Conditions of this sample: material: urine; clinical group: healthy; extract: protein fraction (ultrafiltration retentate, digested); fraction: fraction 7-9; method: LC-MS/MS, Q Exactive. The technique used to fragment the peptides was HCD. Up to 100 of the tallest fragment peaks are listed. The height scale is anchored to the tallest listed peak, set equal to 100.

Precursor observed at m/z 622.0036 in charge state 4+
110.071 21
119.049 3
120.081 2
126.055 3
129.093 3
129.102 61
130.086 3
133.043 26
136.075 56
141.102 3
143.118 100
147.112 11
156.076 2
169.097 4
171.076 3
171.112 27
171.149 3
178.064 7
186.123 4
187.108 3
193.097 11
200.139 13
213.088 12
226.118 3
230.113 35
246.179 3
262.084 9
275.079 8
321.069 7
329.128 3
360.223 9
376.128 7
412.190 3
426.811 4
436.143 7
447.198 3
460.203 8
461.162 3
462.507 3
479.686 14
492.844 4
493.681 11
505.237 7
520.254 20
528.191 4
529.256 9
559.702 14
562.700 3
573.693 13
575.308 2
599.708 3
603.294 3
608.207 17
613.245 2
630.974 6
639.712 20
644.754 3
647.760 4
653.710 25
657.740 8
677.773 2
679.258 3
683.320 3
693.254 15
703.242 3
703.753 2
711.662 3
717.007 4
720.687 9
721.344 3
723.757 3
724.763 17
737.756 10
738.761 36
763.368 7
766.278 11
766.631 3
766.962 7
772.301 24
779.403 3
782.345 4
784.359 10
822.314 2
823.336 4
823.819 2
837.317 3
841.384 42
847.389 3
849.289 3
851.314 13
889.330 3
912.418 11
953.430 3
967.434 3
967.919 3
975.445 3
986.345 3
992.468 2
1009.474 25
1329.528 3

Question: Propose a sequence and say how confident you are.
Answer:
1. AVC(+57.02)C(+57.02)EDRQHC(+57.02)C(+57.02)PAGYTC(+57.02)NVK (99%)

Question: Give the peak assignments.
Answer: 110.07: imm. H, 129.10: y1-18, 130.09: y1-17, 133.04: imm. C(cam), 136.08: imm. Y, 141.10: int. PA-28, 143.12: a2, 147.11: y1, 169.10: int. PA, 171.11: b2, 226.12: int. PAG, 246.18: y2, 262.08: int. TC(+57.02), 275.08: int. C(+57.02)N, 321.07: int. C(+57.02)C(+57.02), 329.13: int. C(+57.02)PA, 360.22: y3, 376.13: int. TC(+57.02)N, 412.19: y7-18(2+), 492.84: b11(3+), 505.24: y9(2+), 520.25: y4, 603.29: y5-18, 738.76: b11(2+), 772.30: y18(3+), 784.36: y6, 841.38: y7, 851.31: b14(2+), 912.42: y8, 1009.47: y9, 1329.53: y11